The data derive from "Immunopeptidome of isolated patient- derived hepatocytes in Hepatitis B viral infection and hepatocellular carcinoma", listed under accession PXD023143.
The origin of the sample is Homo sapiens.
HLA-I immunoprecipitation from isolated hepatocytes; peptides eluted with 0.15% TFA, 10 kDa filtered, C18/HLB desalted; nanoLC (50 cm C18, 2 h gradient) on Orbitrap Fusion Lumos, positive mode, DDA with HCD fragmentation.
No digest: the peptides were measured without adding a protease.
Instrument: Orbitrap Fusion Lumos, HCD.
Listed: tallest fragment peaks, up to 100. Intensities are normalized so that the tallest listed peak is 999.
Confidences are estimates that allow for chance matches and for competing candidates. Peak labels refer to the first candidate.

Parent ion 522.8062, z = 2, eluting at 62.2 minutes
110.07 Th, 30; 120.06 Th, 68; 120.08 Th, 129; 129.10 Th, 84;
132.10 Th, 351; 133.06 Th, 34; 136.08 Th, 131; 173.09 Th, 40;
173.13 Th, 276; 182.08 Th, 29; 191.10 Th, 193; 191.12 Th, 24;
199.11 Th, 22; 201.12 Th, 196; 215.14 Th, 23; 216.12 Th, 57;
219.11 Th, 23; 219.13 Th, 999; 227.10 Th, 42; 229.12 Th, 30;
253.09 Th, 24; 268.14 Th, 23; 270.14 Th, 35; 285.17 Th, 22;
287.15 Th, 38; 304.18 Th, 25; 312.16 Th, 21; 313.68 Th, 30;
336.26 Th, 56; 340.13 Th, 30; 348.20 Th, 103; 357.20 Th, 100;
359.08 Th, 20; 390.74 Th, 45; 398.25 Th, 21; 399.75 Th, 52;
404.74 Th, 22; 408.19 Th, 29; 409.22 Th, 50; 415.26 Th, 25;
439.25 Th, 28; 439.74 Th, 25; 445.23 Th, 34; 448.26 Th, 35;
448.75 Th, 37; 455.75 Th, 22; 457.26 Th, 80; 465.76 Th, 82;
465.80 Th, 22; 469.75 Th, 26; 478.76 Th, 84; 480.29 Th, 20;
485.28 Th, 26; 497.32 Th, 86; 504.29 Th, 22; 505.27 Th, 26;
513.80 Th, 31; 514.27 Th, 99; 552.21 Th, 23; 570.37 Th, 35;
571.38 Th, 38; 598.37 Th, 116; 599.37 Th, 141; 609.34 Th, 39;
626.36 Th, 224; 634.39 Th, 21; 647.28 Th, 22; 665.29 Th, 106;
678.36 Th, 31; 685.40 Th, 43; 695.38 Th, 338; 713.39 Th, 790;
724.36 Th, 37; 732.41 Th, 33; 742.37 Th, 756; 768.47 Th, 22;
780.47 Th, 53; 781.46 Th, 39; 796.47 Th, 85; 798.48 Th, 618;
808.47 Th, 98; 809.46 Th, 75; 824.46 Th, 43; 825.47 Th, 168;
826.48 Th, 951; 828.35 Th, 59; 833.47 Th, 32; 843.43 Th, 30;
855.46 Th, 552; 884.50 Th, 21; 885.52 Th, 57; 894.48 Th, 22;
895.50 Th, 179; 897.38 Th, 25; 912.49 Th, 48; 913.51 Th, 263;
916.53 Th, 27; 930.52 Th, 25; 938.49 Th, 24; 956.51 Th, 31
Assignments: 132.10 y1 +L; 219.13 y2 +S; 285.17 b2 +QR; 398.25 b3 +L; 497.32 b4 +V; 626.36 b5 +E; 313.68 b5 2+; 713.39 b6 +S; 357.20 b6 2+; 826.48 b7 +I; 913.51 b8 +S; 457.26 b8 2+; 201.12 y2-H2O; 268.14 b2-NH3; 480.29 b4-NH3; 609.34 b5-NH3; 695.38 b6-H2O; 348.20 b6-H2O 2+; 808.47 b7-H2O; 809.46 b7-NH3; 404.74 b7-H2O 2+; 895.50 b8-H2O; 448.26 b8-H2O 2+; 448.75 b8-NH3 2+; 598.37 a5; 685.40 a6; 798.48 a7; 885.52 a8; 513.80 p-H2O 2+; 229.12 internal-VE
Suggested sequence: QRLVESISL
Posterior probability: 99%
Next best: n/a
Calculated monoisotopic mass: 1043.5975 Da; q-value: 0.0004; Organism: Homo sapiens; Stretches of unproven order: Q1-R2
Further peaks fit a co-eluting peptide: DHSPDLYSL (2+, m/z 523.74): 253.09 b2; 340.13 b3; 552.21 b5; 665.29 b6; 828.35 b7